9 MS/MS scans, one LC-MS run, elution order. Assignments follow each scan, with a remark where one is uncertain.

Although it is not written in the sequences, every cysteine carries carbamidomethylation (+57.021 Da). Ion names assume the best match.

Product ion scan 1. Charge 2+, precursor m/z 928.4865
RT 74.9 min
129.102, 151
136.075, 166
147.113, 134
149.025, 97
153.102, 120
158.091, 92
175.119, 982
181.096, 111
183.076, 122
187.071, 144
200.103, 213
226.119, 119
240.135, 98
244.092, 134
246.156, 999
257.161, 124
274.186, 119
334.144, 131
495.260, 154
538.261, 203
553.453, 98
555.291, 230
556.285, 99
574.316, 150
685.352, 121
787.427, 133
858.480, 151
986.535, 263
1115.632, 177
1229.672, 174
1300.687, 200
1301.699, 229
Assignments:
175.119: y1
787.427: y7
858.480: y8
986.535: y9
1229.672: y11
1300.687: y12
200.103: b2
158.091: y1-NH3
183.076: b2-NH3
538.261: b5-H2O
1301.699: y12 iso1
Potential peptides:
  AQQDLADKQAALVEAER: strong

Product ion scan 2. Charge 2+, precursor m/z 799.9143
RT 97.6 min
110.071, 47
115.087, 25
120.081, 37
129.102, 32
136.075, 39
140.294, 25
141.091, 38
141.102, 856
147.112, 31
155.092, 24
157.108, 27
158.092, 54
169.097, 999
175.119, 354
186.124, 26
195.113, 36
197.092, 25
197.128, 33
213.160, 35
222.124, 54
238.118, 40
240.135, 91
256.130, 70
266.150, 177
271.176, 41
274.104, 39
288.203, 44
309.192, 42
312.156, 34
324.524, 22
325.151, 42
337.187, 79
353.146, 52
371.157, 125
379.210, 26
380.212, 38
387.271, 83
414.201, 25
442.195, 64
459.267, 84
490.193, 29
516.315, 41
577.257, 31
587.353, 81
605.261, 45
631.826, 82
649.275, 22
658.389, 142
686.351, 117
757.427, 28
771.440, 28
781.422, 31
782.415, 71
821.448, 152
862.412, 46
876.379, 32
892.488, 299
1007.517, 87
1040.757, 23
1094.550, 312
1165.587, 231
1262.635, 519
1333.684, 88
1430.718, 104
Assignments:
175.119: y1
288.203: y2
387.271: y3
516.315: y4
587.353: y5
658.389: y6
821.448: y7
892.488: y8
1007.517: y9
1094.550: y10
1165.587: y11
1262.635: y12
631.826: y12^2
1333.684: y13
1430.718: y14
169.097: b2
266.150: b3
337.187: b4
157.108: y1-H2O
158.092: y1-NH3
271.176: y2-NH3
141.102: a2
309.192: a4
213.160: VI internal
238.118: PAS-H2O internal
240.135: APA internal
256.130: PAS internal
274.104: ASD internal
371.157: PASD internal
442.195: PASDA internal
136.075: Y immonium
Potential peptides:
  PAPAPASDAYAAEVIR: strong

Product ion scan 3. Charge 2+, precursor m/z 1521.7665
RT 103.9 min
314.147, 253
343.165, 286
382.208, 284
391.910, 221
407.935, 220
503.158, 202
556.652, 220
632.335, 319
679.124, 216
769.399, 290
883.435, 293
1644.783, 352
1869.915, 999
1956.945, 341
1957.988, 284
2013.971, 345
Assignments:
632.335: y5
769.399: y6
883.435: y7
1869.915: y17
1956.945: y18
2013.971: y19
314.147: GGQA internal
Potential peptides:
  LIGGQASTTSLGSPGAGTSQFQINHENTLR: weak

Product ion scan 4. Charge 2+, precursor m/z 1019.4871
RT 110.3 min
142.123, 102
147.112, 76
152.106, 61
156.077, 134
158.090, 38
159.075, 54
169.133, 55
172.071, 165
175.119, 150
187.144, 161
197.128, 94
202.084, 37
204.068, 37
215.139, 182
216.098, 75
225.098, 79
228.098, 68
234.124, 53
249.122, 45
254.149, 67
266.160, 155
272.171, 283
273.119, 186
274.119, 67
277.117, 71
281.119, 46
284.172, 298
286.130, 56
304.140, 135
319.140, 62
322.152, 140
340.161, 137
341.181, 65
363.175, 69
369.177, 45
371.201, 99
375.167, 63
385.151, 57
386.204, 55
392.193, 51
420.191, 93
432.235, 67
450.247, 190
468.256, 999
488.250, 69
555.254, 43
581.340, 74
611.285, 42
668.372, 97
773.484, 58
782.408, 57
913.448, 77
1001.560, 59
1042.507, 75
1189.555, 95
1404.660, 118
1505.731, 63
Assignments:
147.112: y1
284.172: y2
371.201: y3
468.256: y4
581.340: y5
668.372: y6
782.408: y7
913.448: y8
1042.507: y9
1189.555: y10
1404.660: y12
215.139: b2
386.204: b4
266.160: y2-H2O
450.247: y4-H2O
197.128: b2-H2O
254.149: b3-H2O
369.177: b4-NH3
187.144: a2
159.075: TG internal
172.071: GN internal
202.084: NS internal
216.098: SQ internal
225.098: SH internal
249.122: FT internal
273.119: TGN internal
277.117: FE internal
304.140: PSH-H2O internal
319.140: GNF internal
322.152: PSH internal
420.191: TGNF internal
Potential peptides:
  LTGNFTSQFEMNSLPSHK: very strong

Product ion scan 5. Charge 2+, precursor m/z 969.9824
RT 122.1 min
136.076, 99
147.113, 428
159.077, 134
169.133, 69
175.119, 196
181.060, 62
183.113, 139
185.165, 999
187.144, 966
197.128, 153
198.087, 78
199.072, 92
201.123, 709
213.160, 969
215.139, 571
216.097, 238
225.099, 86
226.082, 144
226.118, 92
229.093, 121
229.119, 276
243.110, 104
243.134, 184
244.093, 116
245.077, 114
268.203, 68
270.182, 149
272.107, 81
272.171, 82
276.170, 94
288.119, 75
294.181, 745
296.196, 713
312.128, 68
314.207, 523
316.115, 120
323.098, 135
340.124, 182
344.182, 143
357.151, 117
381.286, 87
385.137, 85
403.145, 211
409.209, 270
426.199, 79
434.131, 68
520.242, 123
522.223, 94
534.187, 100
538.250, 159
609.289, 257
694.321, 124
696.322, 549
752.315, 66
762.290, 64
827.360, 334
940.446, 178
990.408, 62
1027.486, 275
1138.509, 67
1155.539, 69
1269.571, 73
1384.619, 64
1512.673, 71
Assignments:
147.113: y1
294.181: y2
409.209: y3
538.250: y4
609.289: y5
696.322: y6
827.360: y7
940.446: y8
1027.486: y9
1155.539: y10
1269.571: y11
1512.673: y13
213.160: b2
314.207: b3
276.170: y2-H2O
520.242: y4-H2O
1138.509: y10-NH3
296.196: b3-H2O
185.165: a2
159.077: SA internal
183.113: VT-H2O internal
187.144: TL-CO internal
197.128: TL-H2O internal
198.087: QS-H2O internal
201.123: VT internal
215.139: TL internal
216.097: QS internal
226.082: EN-H2O internal
229.093: NN internal
243.110: NQ internal
243.134: LE internal
244.093: EN internal
245.077: ED internal
288.119: SAE internal
316.115: AED internal
344.182: TLE internal
357.151: NNQ internal
403.145: SAED internal
Potential peptides:
  LVTLENNQSLMSAEDFK: very strong

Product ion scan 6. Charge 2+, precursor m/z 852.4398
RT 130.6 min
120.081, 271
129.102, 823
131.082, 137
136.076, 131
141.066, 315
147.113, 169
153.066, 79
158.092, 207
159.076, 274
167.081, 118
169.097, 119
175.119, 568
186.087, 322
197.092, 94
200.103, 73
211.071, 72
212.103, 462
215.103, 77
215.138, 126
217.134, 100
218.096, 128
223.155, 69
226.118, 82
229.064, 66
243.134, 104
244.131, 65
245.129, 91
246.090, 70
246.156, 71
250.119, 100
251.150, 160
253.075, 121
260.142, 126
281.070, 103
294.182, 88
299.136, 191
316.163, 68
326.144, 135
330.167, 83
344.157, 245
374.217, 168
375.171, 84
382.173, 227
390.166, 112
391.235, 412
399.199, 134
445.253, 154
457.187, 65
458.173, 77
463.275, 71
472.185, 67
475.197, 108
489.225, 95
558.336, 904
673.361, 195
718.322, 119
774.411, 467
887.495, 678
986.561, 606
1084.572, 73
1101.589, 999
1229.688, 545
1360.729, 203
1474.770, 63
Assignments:
175.119: y1
246.156: y2
374.217: y4
445.253: y5
558.336: y6
673.361: y7
774.411: y8
887.495: y9
986.561: y10
1101.589: y11
1229.688: y12
1360.729: y13
1474.770: y14
159.076: b2
344.157: b4
475.197: b5
718.322: b7
158.092: y1-NH3
1084.572: y11-NH3
141.066: b2-H2O
212.103: b3-H2O
326.144: b4-H2O
457.187: b5-H2O
458.173: b5-NH3
131.082: a2
316.163: a4
186.087: AN internal
200.103: AGA internal
215.103: DV internal
215.138: LT internal
218.096: NM-CO internal
244.131: KD internal
246.090: NM internal
260.142: MK internal
330.167: LTD internal
375.171: MKD internal
Potential peptides:
  GTANMKDVLTDLAGAAR: very strong

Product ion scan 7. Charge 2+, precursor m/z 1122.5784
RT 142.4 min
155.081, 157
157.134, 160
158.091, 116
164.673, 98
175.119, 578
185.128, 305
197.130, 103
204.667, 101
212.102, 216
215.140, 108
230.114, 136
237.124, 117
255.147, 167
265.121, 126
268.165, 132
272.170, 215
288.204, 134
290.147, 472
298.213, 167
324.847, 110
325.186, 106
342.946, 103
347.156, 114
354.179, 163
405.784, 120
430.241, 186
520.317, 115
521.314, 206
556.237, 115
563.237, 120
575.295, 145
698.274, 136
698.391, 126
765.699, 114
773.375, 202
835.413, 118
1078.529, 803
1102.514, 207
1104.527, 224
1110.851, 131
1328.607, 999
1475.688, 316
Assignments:
175.119: y1
290.147: y2
563.237: y5
773.375: y7
1102.514: y11
1328.607: y13
1475.688: y14
185.128: b2
298.213: b3
158.091: y1-NH3
1078.529: y21-NH3^2
157.134: a2
197.130: TL-H2O internal
215.140: TL internal
556.237: PEGSGQ internal
Potential peptides:
  ALLAADTLFPEGSGQPLSADDR: strong

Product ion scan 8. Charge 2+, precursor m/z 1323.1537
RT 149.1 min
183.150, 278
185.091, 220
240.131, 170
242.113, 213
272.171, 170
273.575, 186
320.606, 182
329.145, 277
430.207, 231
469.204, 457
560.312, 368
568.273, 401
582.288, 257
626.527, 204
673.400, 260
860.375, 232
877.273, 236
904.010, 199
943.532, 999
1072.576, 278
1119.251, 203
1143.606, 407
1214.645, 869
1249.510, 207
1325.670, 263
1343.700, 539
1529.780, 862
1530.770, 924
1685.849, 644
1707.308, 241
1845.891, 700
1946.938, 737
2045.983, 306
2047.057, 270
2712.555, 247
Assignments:
560.312: y5
673.400: y6
943.532: y10
1072.576: y11
1143.606: y12
1214.645: y13
1343.700: y14
1529.780: y15
1685.849: y17
1845.891: y18
1946.938: y19
2045.983: y20
430.207: y4-NH3
1325.670: y14-H2O
582.288: b7-H2O
183.150: a2
185.091: PS internal
242.113: PSG internal
329.145: PSGS internal
Potential peptides:
  LPSGSGTVTCGVWEAAEGGGVLLGTNR: strong

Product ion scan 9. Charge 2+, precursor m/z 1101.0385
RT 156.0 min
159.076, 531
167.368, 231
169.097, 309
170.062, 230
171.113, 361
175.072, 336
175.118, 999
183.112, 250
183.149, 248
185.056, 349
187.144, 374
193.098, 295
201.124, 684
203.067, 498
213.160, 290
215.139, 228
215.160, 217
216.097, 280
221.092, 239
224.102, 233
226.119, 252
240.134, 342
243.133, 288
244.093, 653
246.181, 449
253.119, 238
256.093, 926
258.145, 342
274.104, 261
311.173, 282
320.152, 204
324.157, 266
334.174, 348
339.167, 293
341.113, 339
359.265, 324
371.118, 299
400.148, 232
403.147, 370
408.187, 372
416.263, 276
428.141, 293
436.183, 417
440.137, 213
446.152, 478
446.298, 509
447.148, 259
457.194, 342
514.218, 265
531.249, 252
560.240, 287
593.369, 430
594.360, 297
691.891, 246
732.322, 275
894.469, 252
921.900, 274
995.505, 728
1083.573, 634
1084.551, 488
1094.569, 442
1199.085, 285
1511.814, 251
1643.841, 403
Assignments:
246.181: y2
359.265: y3
446.298: y4
593.369: y5
995.505: y9
1094.569: y10
203.067: b2
274.104: b3
446.152: b5
185.056: b2-H2O
256.093: b3-H2O
371.118: b4-H2O
428.141: b5-H2O
175.072: a2
216.097: SGA internal
240.134: GIS-H2O internal
244.093: ADG internal
258.145: GIS internal
334.174: GYL internal
403.147: TADD internal
Potential peptides:
  DSADGISGAGYLVTADDFSLVK: strong

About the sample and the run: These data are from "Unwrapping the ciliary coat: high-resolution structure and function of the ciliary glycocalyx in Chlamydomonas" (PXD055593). Organism of origin: Chlamydomonas reinhardtii. Sample details: strain: M32; genotype: wild type; material: isolated cilia. The enzyme used for digestion was trypsin. Fragment spectra were generated by HCD and measured on Q Exactive HF.